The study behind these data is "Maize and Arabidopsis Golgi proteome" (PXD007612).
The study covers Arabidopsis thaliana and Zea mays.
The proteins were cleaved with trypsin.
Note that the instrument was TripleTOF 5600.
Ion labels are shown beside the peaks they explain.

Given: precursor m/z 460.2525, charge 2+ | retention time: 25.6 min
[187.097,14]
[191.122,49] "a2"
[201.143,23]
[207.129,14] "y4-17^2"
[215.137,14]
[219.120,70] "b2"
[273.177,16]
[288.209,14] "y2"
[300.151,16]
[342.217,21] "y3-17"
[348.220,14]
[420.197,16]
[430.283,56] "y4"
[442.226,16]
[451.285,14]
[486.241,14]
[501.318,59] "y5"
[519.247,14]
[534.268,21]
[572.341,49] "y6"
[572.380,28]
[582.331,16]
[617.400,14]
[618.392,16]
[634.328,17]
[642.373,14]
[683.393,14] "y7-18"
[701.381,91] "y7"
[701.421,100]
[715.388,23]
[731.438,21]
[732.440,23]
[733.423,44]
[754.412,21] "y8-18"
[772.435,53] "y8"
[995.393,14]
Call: FAEAAAALR
Probability: 0.90
Molecular formula: C41H66N12O12
Calculated mass: 918.4923 Da
Share of listed intensity explained: 50%